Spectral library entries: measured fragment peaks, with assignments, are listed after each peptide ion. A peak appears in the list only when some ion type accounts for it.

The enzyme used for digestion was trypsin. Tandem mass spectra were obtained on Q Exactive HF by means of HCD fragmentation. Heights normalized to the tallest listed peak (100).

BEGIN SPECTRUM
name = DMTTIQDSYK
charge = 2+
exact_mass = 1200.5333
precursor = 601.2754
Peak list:
129.102 (20%) y1-H2O, 130.086 (14%) y1-NH3, 136.076 (24%) imm. Y, 147.113 (21%) y1, 185.091 (13%) internal-TT-H2O, 203.103 (4%) internal-TT
219.080 (100%) a2, 247.075 (42%) b2, 310.175 (6%) y2, 330.111 (10%) b3-H2O, 348.122 (13%) b3, 397.208 (20%) y3
431.159 (17%) b4-H2O, 512.232 (21%) y4, 622.284 (5%) y5-H2O, 623.269 (13%) y5-NH3, 640.296 (37%) y5, 753.379 (49%) y6
854.424 (44%) y7, 937.471 (4%) y8-H2O, 955.474 (65%) y8
END SPECTRUM
Confidence: confident, 99%

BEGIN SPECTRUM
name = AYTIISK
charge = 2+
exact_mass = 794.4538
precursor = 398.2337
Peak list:
129.102 (9%) y1-H2O, 130.086 (3%) y1-NH3, 136.076 (100%) imm. Y, 147.113 (11%) y1, 187.144 (15%) internal-TI-CO, 197.128 (2%) internal-TI-H2O
201.123 (2%) internal-IS, 207.113 (85%) a2, 215.139 (17%) internal-TI, 216.134 (10%) y2-H2O, 234.145 (39%) y2, 235.107 (17%) b2
237.123 (2%) internal-YT-CO, 265.118 (2%) internal-YT, 272.179 (2%) y5-H2O^2, 318.145 (5%) b3-H2O, 328.222 (5%) internal-TII, 329.217 (4%) y3-H2O
336.155 (5%) b3, 347.229 (33%) y3, 353.710 (7%) y6-H2O^2, 389.228 (5%) precursor-H2O^2, 415.252 (1%) internal-TIIS, 431.226 (2%) b4-H2O
460.312 (14%) y4, 561.361 (61%) y5, 706.413 (9%) y6-H2O, 724.425 (8%) y6
END SPECTRUM
Confidence: confident, 99%